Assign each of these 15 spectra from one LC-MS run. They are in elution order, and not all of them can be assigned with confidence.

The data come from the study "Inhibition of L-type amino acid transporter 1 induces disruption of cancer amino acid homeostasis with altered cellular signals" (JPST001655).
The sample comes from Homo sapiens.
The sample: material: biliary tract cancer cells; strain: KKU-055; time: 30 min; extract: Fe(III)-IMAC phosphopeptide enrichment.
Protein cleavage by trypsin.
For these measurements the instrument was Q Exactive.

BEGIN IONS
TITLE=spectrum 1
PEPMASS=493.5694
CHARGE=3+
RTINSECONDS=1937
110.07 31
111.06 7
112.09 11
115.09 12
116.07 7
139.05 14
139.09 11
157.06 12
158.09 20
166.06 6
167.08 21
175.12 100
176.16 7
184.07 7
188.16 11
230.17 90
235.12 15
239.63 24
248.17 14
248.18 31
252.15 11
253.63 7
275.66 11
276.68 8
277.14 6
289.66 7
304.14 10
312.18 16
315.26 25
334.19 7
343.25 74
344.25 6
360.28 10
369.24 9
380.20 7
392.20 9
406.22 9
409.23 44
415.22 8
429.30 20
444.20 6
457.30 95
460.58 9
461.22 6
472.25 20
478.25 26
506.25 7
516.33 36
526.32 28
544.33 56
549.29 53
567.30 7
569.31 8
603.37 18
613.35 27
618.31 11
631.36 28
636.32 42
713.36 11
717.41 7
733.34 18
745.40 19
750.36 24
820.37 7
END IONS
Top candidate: (+229.16)-LNSSNSAS(+79.97)PHR
Reliability: secure, 99%
Elemental formula: C54[13C]4H97N19[15N]O23P; Intensity explained: 71%; From protein: E3 SUMO-protein ligase RanBP2 (RANBP2, P49792); Species: Homo sapiens; Residues whose order the peaks leave open: S6-S8
Fragment assignments: 175.12: y1, 457.30: b2, 230.17: cleaved tag, 343.25: b1, 544.33: b3, 549.29: y5-H3PO4, 409.23: y3, 636.32: y6-H3PO4, 516.33: a3, 110.07: imm. H, 631.36: b4, 526.32: b3-H2O, 613.35: b4-H2O, 478.25: y4-H3PO4, 315.26: a1, 750.36: y7-H3PO4, 239.63: y4-H3PO4++, 429.30: a2, 158.09: y1-NH3, 745.40: b5, 603.37: a4, 312.18: y2, 235.12: internal PH, 112.09: imm. R-NH3, 392.20: y3-NH3, 717.41: a5

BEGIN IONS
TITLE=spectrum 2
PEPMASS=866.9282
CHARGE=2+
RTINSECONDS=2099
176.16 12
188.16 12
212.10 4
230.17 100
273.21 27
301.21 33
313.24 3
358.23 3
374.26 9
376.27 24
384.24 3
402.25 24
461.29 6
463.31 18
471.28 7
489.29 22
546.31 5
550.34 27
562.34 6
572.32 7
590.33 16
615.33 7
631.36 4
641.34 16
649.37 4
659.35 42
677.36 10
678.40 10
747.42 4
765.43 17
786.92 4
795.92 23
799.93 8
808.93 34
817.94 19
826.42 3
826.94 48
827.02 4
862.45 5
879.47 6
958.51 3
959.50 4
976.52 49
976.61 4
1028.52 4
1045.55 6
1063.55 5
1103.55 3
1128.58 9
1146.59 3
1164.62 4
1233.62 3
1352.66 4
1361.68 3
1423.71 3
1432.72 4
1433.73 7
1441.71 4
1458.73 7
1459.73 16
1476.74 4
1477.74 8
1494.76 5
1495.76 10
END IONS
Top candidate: (+229.16)-ATSTS(+79.97)PNSQSSK(+229.16)
Reliability: probable, 95%
Elemental formula: C62[13C]8H120N17[15N]2O29P; Intensity explained: 62%; From protein: Protein PRRC2C (PRRC2C, Q9Y520); Species: Homo sapiens; Residues whose order the peaks leave open: none
Fragment assignments: 230.17: cleaved tag, 976.52: y7, 659.35: b5-H3PO4, 301.21: b1, 550.34: y3, 273.21: a1, 402.25: b2, 376.27: y1, 489.29: b3, 817.94: prec-H3PO4++, 463.31: y2, 765.43: y5, 590.33: b4, 678.40: y4, 374.26: a2, 572.32: b4-H2O, 471.28: b3-H2O, 1045.55: y8-H3PO4, 562.34: a4, 879.47: y6, 461.29: a3, 862.45: y6-NH3, 747.42: y5-H2O, 212.10: internal PN, 959.50: y7-NH3, 958.51: y7-H2O, 1233.62: y10-H3PO4, 1146.59: y9-H3PO4, 384.24: b2-H2O

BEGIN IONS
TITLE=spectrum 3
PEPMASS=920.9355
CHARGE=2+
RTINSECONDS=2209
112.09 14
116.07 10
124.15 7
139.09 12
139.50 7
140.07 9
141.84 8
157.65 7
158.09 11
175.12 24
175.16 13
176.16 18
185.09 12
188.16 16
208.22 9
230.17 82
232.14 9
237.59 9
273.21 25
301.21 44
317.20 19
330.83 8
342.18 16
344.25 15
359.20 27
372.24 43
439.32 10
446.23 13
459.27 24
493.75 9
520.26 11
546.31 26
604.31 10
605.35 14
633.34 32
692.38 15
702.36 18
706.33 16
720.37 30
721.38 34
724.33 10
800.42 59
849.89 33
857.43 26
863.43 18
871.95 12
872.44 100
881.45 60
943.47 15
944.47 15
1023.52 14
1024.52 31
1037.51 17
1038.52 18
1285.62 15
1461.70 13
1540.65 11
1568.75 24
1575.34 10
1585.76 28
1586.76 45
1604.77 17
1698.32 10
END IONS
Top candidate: (+229.16)-AASSSSPGS(+79.97)PVASSPSR
Reliability: probable, 95%
Elemental formula: C69[13C]4H123N21[15N]O31P; Intensity explained: 46%; From protein: Golgi-specific brefeldin A-resistance guanine nucleotide exchange factor 1 (GBF1, Q92538); Species: Homo sapiens; Residues whose order the peaks leave open: P7-S9, P10-V11, A12-S13, P15-S16
Fragment assignments: 230.17: cleaved tag, 800.42: y8, 301.21: b1, 372.24: b2, 633.34: b5, 720.37: b6, 359.20: y3, 546.31: b4, 273.21: a1, 459.27: b3, 175.12: y1, 702.36: b6-H2O, 342.18: y3-NH3, 944.47: b9-H3PO4 iso1, 344.25: a2, 943.47: b9-H3PO4, 692.38: a6, 112.09: imm. R-NH3, 605.35: a5, 1023.52: y11-H3PO4, 446.23: y4, 871.95: prec-H3PO4++, 1540.65: y16, 158.09: y1-NH3, 604.31: y6

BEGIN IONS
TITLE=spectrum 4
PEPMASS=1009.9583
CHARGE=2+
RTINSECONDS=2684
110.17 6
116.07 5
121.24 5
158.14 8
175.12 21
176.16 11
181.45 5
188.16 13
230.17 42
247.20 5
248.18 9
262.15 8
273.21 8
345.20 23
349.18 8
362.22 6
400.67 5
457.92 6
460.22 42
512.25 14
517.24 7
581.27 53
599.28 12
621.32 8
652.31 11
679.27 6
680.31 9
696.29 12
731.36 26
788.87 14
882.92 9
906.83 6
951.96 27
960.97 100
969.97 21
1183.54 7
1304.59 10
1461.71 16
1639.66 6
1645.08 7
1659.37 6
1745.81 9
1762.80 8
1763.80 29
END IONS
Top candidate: (+229.16)-DDGYSTK(+229.16)DS(+79.97)YSSR
Reliability: uncertain, 45%
Lower-ranked matches: (+229.16)-DDGYS(+79.97)TK(+229.16)DSYSSR (outside chance, 30%); (+229.16)-DDGYST(+79.97)K(+229.16)DSYSSR (outside chance, 20%)
Fragment assignments under the best match: 960.97: prec-H3PO4++, 581.27: y5-H3PO4, 460.22: b2, 230.17: cleaved tag, 731.36: y11-H3PO4++, 345.20: b1, 175.12: y1, 1461.71: y11-H3PO4, 512.25: y4, 788.87: y12-H3PO4++, 696.29: y6-H3PO4, 652.31: a4, 680.31: b4, 621.32: y9-H3PO4++, 262.15: y2, 349.18: y3, 517.24: b3

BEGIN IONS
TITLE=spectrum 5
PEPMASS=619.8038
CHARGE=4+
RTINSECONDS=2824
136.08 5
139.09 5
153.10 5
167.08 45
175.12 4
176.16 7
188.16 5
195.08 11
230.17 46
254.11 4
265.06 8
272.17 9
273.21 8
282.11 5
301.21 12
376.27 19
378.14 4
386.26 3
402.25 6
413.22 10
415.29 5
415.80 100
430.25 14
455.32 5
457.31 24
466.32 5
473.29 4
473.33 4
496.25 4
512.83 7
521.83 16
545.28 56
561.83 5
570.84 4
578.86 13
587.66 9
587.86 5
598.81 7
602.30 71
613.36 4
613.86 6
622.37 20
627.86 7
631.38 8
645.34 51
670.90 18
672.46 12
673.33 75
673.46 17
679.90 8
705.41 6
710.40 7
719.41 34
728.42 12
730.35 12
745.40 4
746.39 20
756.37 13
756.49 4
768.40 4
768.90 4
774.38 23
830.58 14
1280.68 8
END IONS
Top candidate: (+229.16)-AEDGATPS(+79.97)PSNET(+79.97)PK(+229.16)K(+229.16)
Reliability: probable, 95%
Elemental formula: C91[13C]12H171N22[15N]3O40P2; Intensity explained: 65%; From protein: Myristoylated alanine-rich C-kinase substrate (MARCKS, P29966); Species: Homo sapiens; Residues whose order the peaks leave open: P7-T13, P14-K15
Fragment assignments: 415.80: y3++, 673.33: b5, 602.30: b4, 545.28: b3, 645.34: a5, 230.17: cleaved tag, 457.31: y4-H3PO4++, 774.38: b6, 746.39: a6, 622.37: y7-H3PO4++, 376.27: y1, 670.90: y8-H3PO4++, 521.83: y5-H3PO4++, 830.58: y3, 430.25: b2, 756.37: b6-H2O, 578.86: y6-H3PO4++, 301.21: b1, 265.06: internal PS(+79.97), 273.21: a1, 402.25: a2, 455.32: internal PK(+229.16)

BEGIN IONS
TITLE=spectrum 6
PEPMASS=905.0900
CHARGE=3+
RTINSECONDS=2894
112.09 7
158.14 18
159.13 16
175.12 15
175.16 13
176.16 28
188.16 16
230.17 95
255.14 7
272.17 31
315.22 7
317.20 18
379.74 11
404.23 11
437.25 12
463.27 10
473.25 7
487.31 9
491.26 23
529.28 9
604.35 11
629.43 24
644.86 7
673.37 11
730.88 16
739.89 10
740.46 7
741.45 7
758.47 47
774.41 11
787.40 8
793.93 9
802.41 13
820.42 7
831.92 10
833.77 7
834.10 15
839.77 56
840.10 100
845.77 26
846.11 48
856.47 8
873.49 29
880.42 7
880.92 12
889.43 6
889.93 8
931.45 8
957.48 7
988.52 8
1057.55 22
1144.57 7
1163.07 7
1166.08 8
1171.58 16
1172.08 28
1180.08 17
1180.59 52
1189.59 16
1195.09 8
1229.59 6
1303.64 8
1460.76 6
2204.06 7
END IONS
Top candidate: (+229.16)-SSSIS(+79.97)EEK(+229.16)GDS(+79.97)DDEK(+229.16)PR
Reliability: secure, 99%
Elemental formula: C97[13C]12H182N25[15N]3O47P2; Intensity explained: 45%; From protein: Apoptotic chromatin condensation inducer in the nucleus (ACIN1, Q9UKV3); Species: Homo sapiens; Residues whose order the peaks leave open: S5-S11
Fragment assignments: 230.17: cleaved tag, 758.47: y4, 272.17: y2, 873.49: y5, 629.43: y3, 491.26: b3, 1057.55: y7-H3PO4, 317.20: b1, 730.88: b10-H3PO4++, 175.12: y1, 802.41: b6-H3PO4, 437.25: y5++, 673.37: b5-H3PO4, 604.35: b4, 379.74: y4++, 404.23: b2, 463.27: a3, 793.93: y10-H3PO4++, 529.28: y7-H3PO4++, 931.45: b7-H3PO4, 988.52: y6, 856.47: y5-NH3, 740.46: y4-H2O, 255.14: y2-NH3, 741.45: y4-NH3, 644.86: b8-H3PO4++, 473.25: b3-H2O, 315.22: y3++, 112.09: imm. R-NH3, 1229.59: y9-H3PO4, 1460.76: b10-H3PO4

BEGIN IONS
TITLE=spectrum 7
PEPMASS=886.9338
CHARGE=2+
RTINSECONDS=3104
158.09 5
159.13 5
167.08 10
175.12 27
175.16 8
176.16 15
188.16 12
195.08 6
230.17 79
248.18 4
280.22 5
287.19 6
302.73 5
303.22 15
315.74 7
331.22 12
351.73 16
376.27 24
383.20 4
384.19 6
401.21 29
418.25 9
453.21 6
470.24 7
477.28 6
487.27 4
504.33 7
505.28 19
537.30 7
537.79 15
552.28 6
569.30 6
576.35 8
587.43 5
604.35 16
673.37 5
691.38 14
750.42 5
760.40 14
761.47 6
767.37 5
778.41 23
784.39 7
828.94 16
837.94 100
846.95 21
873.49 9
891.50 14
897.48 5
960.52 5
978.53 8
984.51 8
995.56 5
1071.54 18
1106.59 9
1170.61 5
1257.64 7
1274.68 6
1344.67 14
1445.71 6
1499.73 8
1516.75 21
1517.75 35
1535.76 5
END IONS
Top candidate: (+229.16)-TSSVSSISQVS(+79.97)PER
Reliability: secure, 99%
Elemental formula: C67[13C]4H123N19[15N]O30P; Intensity explained: 64%; From protein: Phosphatidylinositol 4-kinase alpha (PI4KA, P42356); Species: Homo sapiens; Residues whose order the peaks leave open: V10-S11, P12-E13
Fragment assignments: 837.94: prec-H3PO4++, 230.17: cleaved tag, 401.21: y3, 175.12: y1, 778.41: b6, 505.28: b3, 1071.54: y10-H3PO4, 604.35: b4, 303.22: a1, 1344.67: y13-H3PO4, 891.50: b7, 760.40: b6-H2O, 691.38: b5, 331.22: b1, 873.49: b7-H2O, 1106.59: b9, 418.25: b2, 978.53: b8, 576.35: a4, 984.51: y9-H3PO4, 784.39: y7-H3PO4, 1257.64: y12-H3PO4, 470.24: y4-H3PO4, 384.19: y3-NH3, 477.28: a3, 569.30: y5-H3PO4, 1274.68: b11-H3PO4, 1170.61: y11-H3PO4, 897.48: y8-H3PO4, 158.09: y1-NH3, 960.52: b8-H2O, 673.37: b5-H2O, 750.42: a6, 487.27: b3-H2O, 383.20: y3-H2O

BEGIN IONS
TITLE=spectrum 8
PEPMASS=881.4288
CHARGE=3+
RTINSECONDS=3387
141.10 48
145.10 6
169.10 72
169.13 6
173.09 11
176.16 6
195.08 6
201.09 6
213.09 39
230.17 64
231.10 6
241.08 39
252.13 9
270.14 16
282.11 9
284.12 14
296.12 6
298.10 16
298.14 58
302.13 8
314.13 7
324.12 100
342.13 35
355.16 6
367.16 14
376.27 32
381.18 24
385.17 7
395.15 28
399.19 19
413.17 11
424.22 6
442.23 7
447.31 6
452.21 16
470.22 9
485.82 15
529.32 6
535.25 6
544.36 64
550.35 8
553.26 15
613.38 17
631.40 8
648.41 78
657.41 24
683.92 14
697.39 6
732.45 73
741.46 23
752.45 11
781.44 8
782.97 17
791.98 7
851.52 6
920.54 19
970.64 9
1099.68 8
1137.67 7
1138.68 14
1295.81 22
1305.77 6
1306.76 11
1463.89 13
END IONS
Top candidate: (+42.01)-S(+79.97)ETAPAETATPAPVEK(+229.16)S(+79.97)PAK(+229.16)
Reliability: uncertain, 50%
Lower-ranked matches: (+42.01)-SET(+79.97)APAETATPAPVEK(+229.16)S(+79.97)PAK(+229.16) (outside chance, 35%); (+42.01)-SETAPAET(+79.97)ATPAPVEK(+229.16)S(+79.97)PAK(+229.16) (outside chance, 15%)
From protein: Histone H1.5 (H1-5, P16401); Species: Homo sapiens
Fragment assignments under the best match: 648.41: y8-H3PO4++, 732.45: y10-H3PO4++, 230.17: cleaved tag, 544.36: y3, 298.14: internal PAE, 241.08: b2-H3PO4, 342.13: b3-H3PO4, 376.27: y1, 1295.81: y8-H3PO4, 399.19: internal ETAP, 613.38: y4-H3PO4, 782.97: y11-H3PO4++, 270.14: internal TAP, 485.82: y5-H3PO4++, 683.92: y9-H3PO4++, 284.12: internal ETA-H2O, 1463.89: y10-H3PO4, 413.17: b4-H3PO4, 470.22: internal PAETA, 252.13: internal TAP-H2O, 970.64: y5-H3PO4, 550.35: y6-H3PO4++, 781.44: y10++, 302.13: internal ETA, 1099.68: y6-H3PO4, 697.39: y8++, 447.31: y2, 851.52: internal PAPVEK(+229.16)

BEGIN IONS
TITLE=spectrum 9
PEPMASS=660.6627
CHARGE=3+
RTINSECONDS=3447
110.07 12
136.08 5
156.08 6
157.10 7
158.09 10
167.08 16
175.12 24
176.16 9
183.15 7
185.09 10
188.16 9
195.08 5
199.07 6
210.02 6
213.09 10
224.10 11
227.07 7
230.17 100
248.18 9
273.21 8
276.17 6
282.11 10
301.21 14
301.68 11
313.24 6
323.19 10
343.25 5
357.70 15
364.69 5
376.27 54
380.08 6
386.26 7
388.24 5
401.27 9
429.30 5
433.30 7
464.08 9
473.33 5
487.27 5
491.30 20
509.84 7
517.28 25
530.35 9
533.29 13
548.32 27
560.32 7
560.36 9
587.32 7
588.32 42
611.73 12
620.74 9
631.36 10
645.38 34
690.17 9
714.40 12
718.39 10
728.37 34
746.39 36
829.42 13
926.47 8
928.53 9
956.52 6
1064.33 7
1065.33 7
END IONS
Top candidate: (+229.16)-ASEAASPLPDS(+79.97)PGDK(+229.16)
Reliability: secure, 99%
Elemental formula: C76[13C]8H137N18[15N]2O32P; Intensity explained: 63%; From protein: Tensin-3 (TNS3, Q68CZ2); Species: Homo sapiens; Residues whose order the peaks leave open: A5-S6, P7-L8, P9-S11
Fragment assignments: 230.17: cleaved tag, 376.27: y1, 588.32: b4, 746.39: b6, 645.38: y4, 728.37: b6-H2O, 548.32: y3, 517.28: b3, 491.30: y2, 167.08: internal SP-H2O, 357.70: y5-H3PO4++, 301.21: b1, 829.42: y6-H3PO4, 714.40: y5-H3PO4, 718.39: a6, 323.19: y4++, 213.09: internal PD, 185.09: internal SP, 928.53: a8, 273.21: a1, 926.47: y7-H3PO4, 157.10: internal SP-CO, 560.32: a4, 380.08: internal PDS(+79.97), 956.52: b8, 388.24: b2

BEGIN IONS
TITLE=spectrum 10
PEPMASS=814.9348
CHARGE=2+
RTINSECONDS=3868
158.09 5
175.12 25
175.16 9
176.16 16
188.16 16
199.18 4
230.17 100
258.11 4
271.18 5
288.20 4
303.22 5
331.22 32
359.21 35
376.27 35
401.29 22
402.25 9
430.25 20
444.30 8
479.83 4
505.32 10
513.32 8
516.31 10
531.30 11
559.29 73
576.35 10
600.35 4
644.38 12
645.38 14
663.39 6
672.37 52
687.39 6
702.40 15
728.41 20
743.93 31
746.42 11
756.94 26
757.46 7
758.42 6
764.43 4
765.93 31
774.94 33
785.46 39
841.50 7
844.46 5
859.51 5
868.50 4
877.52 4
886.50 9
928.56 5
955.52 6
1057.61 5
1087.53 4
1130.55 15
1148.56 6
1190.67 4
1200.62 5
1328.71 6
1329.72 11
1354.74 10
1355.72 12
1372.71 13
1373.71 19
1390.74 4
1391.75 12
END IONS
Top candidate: (+229.16)-EAELLTS(+79.97)AEK(+229.16)
Reliability: probable, 90%
Lower-ranked matches: (+229.16)-EAELLT(+79.97)SAEK(+229.16) (outside chance, 5%)
Elemental formula: C62[13C]8H120N13[15N]2O26P; Intensity explained: 51%; From protein: Mitotic checkpoint serine/threonine-protein kinase BUB1 beta (BUB1B, O60566); Species: Homo sapiens; Residues whose order the peaks leave open: none
Fragment assignments under the best match: 230.17: cleaved tag, 559.29: b3, 672.37: b4, 785.46: b5, 376.27: y1, 359.21: b1, 331.22: a1, 430.25: b2, 645.38: y4-H3PO4, 644.38: a4, 746.42: y5-H3PO4, 531.30: a3, 576.35: y3, 505.32: y2, 886.50: b6, 402.25: a2, 757.46: a5, 955.52: b7-H3PO4, 859.51: y6-H3PO4, 868.50: b6-H2O

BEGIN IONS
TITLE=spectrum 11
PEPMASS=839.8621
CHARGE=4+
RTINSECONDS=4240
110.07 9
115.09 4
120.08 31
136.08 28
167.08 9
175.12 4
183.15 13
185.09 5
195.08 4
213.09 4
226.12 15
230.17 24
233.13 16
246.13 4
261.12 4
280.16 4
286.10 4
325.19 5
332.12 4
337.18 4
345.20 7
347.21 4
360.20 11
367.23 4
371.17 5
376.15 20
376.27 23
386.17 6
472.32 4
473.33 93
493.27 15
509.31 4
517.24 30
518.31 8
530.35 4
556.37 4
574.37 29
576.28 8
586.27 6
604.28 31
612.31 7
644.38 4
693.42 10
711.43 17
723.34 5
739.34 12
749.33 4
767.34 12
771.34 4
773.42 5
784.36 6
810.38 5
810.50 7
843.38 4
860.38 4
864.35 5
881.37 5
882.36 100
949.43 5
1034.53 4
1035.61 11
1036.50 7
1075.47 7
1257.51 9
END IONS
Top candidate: (+229.16)-DGDSYDPYDFS(+79.97)DTEEEM(+15.99)PQVHTPK(+229.16)
Reliability: uncertain, 60%
Lower-ranked matches: (+229.16)-DGDSYDPYDFSDT(+79.97)EEEM(+15.99)PQVHTPK(+229.16) (outside chance, 35%)
From protein: DNA replication licensing factor MCM3 (MCM3, P25205); Species: Homo sapiens
Fragment assignments under the best match: 882.36: b6, 473.33: y2, 120.08: imm. F, 604.28: b4, 517.24: b3, 574.37: y3, 136.08: imm. Y, 230.17: cleaved tag, 376.27: y1, 376.15: internal YDP, 711.43: y4, 233.13: internal PY-CO, 226.12: internal PQ, 739.34: a5, 767.34: b5, 1035.61: y7, 693.42: y4-H2O, 1257.51: b9, 110.07: imm. H, 518.31: y7++, 576.28: a4, 810.50: y5, 345.20: b1, 586.27: b4-H2O, 185.09: internal DP-CO, 864.35: b6-H2O, 325.19: internal PQV, 213.09: internal DP, 509.31: y7-H2O++, 261.12: internal PY, 347.21: y4-H2O++, 556.37: y3-H2O, 749.33: b5-H2O

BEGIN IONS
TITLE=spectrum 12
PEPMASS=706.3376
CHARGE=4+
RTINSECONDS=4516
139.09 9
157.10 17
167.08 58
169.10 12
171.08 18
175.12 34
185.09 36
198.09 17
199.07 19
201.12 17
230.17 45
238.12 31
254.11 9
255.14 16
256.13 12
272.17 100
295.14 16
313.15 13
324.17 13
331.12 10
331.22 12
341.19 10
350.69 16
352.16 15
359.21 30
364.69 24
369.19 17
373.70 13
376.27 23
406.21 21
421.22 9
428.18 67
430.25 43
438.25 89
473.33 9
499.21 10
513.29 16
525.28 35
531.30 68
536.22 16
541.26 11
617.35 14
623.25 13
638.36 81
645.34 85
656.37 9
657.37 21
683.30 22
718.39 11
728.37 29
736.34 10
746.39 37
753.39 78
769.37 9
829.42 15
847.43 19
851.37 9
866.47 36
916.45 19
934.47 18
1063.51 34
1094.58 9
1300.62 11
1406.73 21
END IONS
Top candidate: (+229.16)-EATNTTSEPSAPSQDLLDLSPS(+79.97)PR
Reliability: secure, 99%
Elemental formula: C112[13C]4H190N30[15N]O48P; Intensity explained: 82%; From protein: TOM1-like protein 1 (TOM1L1, O75674); Species: Homo sapiens; Residues whose order the peaks leave open: P9-L17, P21-S22
Fragment assignments: 272.17: y2, 438.25: y4-H3PO4, 645.34: b4, 638.36: y6-H3PO4, 753.39: y7-H3PO4, 531.30: b3, 428.18: internal PSQD, 167.08: internal PS-H2O, 230.17: cleaved tag, 430.25: b2, 746.39: b5, 185.09: internal PS, 866.47: y8-H3PO4, 525.28: y5-H3PO4, 175.12: y1, 1063.51: b8, 238.12: internal PSA-H2O, 359.21: b1, 728.37: b5-H2O, 1406.73: y13-H3PO4, 916.45: b7-H2O, 847.43: b6, 934.47: b7, 157.10: internal PS-CO, 201.12: internal LS, 255.14: y2-NH3, 295.14: internal PSQ-H2O, 513.29: b3-H2O, 536.22: y4, 829.42: b6-H2O, 617.35: a4, 623.25: y5, 313.15: internal PSQ, 256.13: internal PSA, 331.22: a1, 169.10: internal AP, 1300.62: b11-H2O, 541.26: internal PSQDL, 718.39: a5, 331.12: internal SQD, 341.19: y3-H3PO4, 736.34: y6, 1094.58: y10-H3PO4, 851.37: y7

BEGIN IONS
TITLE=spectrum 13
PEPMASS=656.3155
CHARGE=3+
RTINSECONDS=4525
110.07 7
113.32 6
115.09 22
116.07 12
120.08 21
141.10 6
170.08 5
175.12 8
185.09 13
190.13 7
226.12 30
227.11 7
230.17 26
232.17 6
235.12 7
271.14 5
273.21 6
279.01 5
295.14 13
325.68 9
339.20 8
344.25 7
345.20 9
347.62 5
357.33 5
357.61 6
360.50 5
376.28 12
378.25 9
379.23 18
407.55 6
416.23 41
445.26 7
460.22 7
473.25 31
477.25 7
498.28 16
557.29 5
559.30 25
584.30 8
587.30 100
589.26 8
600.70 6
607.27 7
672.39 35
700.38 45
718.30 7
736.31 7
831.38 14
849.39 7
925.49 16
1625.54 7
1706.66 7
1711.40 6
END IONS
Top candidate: (+229.16)-DQNLPQILEES(+79.97)RSE
Reliability: uncertain, 55%
Lower-ranked matches: (+229.16)-DQNLPQILEESRS(+79.97)E (uncertain, 40%)
From protein: Contactin-associated protein 1 (CNTNAP1, P78357); Species: Homo sapiens
Fragment assignments under the best match: 587.30: b3, 700.38: b4, 672.39: a4, 473.25: b2, 230.17: cleaved tag, 559.30: a3, 925.49: b6, 831.38: y7-H3PO4, 345.20: b1, 339.20: internal LPQ, 589.26: y5-H3PO4, 718.30: y6-H3PO4, 460.22: y4-H3PO4, 445.26: a2

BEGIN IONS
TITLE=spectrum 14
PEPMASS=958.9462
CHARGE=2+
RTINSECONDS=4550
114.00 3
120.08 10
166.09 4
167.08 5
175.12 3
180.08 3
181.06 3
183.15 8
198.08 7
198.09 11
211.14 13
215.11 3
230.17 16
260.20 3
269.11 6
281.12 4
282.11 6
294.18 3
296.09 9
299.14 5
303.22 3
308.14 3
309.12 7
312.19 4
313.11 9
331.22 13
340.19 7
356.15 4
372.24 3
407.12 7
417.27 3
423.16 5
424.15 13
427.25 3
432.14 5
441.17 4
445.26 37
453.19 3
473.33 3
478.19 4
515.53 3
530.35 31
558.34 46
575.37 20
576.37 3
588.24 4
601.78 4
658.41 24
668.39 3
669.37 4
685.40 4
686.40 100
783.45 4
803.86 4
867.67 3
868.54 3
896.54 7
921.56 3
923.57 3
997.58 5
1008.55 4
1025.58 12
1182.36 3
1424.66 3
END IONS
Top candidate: (+229.16)-TNLQPLESTQS(+79.97)QDF
Reliability: uncertain, 50%
Lower-ranked matches: (+229.16)-TNLQPLEST(+79.97)QSQDF (outside chance, 25%); (+229.16)-TNLQPLES(+79.97)TQSQDF (outside chance, 20%)
From protein: DNA replication complex GINS protein PSF2 (GINS2, Q9Y248); Species: Homo sapiens
Fragment assignments under the best match: 686.40: b4, 558.34: b3, 445.26: b2, 530.35: a3, 658.41: a4, 230.17: cleaved tag, 211.14: internal PL, 331.22: b1, 1025.58: b7, 120.08: imm. F, 183.15: internal PL-CO, 896.54: b6, 340.19: internal PLE, 997.58: a7, 783.45: b5, 669.37: b4-NH3, 166.09: y1, 1008.55: b7-NH3, 478.19: y4-H3PO4, 868.54: a6, 417.27: a2, 303.22: a1, 668.39: b4-H2O, 427.25: b2-H2O

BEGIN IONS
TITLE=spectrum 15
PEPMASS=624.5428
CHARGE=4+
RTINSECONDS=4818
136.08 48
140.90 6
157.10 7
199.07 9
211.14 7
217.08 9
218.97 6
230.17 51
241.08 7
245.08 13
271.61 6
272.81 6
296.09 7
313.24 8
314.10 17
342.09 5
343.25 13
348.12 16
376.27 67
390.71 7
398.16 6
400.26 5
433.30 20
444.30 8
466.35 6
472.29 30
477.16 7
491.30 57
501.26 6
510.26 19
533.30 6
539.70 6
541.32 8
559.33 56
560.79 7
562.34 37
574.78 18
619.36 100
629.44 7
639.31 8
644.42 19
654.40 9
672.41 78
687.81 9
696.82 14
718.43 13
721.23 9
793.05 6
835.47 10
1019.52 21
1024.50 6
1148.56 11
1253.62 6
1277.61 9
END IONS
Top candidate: (+229.16)-LESLYS(+79.97)DEEDESAVGADK(+229.16)
Reliability: secure, 99%
Elemental formula: C97[13C]8H166N21[15N]2O44P; Intensity explained: 72%; From protein: Solute carrier family 12 member 4 (SLC12A4, Q9UP95); Species: Homo sapiens; Residues whose order the peaks leave open: S6-E9, D10-A13
Fragment assignments: 619.36: y4, 672.41: b4, 376.27: y1, 491.30: y2, 559.33: b3, 230.17: cleaved tag, 136.08: imm. Y, 562.34: y3, 472.29: b2, 1019.52: b7-H3PO4, 644.42: a4, 245.08: internal DE, 718.43: y5, 343.25: b1, 1148.56: b8-H3PO4, 835.47: b5, 1277.61: b9-H3PO4, 199.07: internal ES-H2O, 217.08: internal ES, 654.40: b4-H2O, 541.32: b3-H2O, 444.30: a2, 560.79: y9++, 157.10: internal VG